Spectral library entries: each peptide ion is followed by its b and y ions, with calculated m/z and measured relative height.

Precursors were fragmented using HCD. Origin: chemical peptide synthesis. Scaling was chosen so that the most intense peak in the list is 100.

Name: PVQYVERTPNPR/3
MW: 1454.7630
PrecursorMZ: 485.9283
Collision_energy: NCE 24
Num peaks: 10
197.128 11 b2
325.187 5 b3
370.712 2 y6²⁺
435.233 2 y7²⁺
483.267 2 y4
484.767 5 y8²⁺
487.259 1 b8²⁺
566.299 24 y9²⁺
630.328 100 y10²⁺
679.862 35 y11²⁺

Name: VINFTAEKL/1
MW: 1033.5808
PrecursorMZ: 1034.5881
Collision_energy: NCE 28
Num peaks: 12
260.197 35 y2
327.203 100 b3
389.239 23 y3
460.277 63 y4
474.271 37 b4
561.324 76 y5
575.319 55 b5
646.356 56 b6
708.393 38 y6
775.398 85 b7
822.436 80 y7
903.493 53 b8

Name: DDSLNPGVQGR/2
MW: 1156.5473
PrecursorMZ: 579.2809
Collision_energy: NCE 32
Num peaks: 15
175.119 2 y1
231.061 13 b2
232.140 4 y2
307.174 9 y6²⁺
318.093 22 b3
360.199 7 y3
364.196 2 y7²⁺
431.177 3 b4
459.267 3 y4
516.289 7 y5
545.220 3 b5
613.342 100 y6
727.385 36 y7
840.469 5 y8
927.501 3 y9

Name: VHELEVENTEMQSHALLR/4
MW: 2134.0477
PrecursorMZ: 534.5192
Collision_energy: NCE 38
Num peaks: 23
175.119 42 y1
237.135 75 b2
288.203 18 y2
305.195 16 y5²⁺
348.711 14 y6²⁺
366.177 90 b3
401.287 30 y3
412.741 6 y7²⁺
472.324 60 y4
478.261 30 y8²⁺
479.261 45 b4
542.782 12 y9²⁺
555.251 2 b14³⁺
593.306 11 y10²⁺
608.304 100 b5
650.327 6 y11²⁺
696.415 89 y6
707.372 33 b6
824.474 51 y7
836.415 8 b7
955.514 41 y8
1084.557 13 y9
1898.928 1 y16

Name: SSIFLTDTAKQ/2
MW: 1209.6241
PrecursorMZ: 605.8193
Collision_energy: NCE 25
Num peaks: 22
147.076 40 y1
175.071 14 b2
275.171 19 y2
288.155 40 b3
346.208 8 y3
388.711 1 y7²⁺
435.224 36 b4
447.256 12 y4
462.245 9 y8²⁺
518.787 20 y9²⁺
548.308 14 b5
562.283 28 y5
649.356 6 b6
663.331 95 y6
764.383 2 b7
776.415 76 y7
865.430 3 b8
923.483 100 y8
936.467 5 b9
1036.567 10 y9
1064.562 3 b10
1123.599 1 y10

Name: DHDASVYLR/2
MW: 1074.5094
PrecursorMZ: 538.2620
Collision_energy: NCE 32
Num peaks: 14
175.119 27 y1
253.093 99 b2
288.203 4 y2
368.120 28 b3
439.157 8 b4
451.266 9 y3
480.749 40 y8²⁺
526.189 3 b5
550.335 9 y4
625.258 2 b6
637.367 29 y5
708.404 53 y6
788.321 3 b7
823.431 100 y7